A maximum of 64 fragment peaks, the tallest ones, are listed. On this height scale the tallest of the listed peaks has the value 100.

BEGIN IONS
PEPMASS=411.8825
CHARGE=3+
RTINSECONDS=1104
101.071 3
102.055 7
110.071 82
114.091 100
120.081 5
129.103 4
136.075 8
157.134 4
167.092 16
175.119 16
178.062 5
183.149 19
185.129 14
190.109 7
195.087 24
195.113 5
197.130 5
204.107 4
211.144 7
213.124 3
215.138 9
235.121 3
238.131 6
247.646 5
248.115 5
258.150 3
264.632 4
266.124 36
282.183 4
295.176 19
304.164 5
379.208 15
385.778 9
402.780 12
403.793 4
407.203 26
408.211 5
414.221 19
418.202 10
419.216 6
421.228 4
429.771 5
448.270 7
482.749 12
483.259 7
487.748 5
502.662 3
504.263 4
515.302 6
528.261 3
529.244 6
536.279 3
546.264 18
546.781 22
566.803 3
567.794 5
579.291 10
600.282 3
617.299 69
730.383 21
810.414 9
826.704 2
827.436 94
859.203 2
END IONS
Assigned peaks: y1 +R at 175.12, y2 +E at 304.16, y3 +N at 418.20, y4 +Q at 546.26, y5 +A at 617.30, y6 +L at 730.38, y7 +P at 827.44, y7++ at 414.22, y8++ +H at 482.75, y10++ +AG at 546.78, b2 +[+42.0106]-VA at 213.12, b4 +GH at 407.20, b4++ at 204.11, b5 +P at 504.26, y4-H2O++ at 264.63, y7-NH3 at 810.41, b2-H2O at 195.11, a1 at 114.09, a2 at 185.13, a4 at 379.21, int(GH-CO) at 167.09, int(PL-CO) at 183.15, int(GH) at 195.09, int(PL) at 211.14, int(HP) at 235.12, int(AGH) at 266.12, int(PLA) at 282.18, imm. Q at 101.07, imm. E at 102.06, imm. H at 110.07
Peptide: [+42.0106]-VAGHPLAQNER
P(correct): 99%
PTMs: acetylation on the N-terminus | Chemical formula: C52H84N18O17 | Calculated monoisotopic mass: 1232.6262 Da | Protein: Sorting nexin-3 (SNX3, O60493) | Position in protein: 129-139 | Protein's organism: Homo sapiens | Neutral mass: 1232.626 Da

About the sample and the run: Species: Homo sapiens. Enzyme used for proteolysis: trypsin. Fragmentation type: HCD.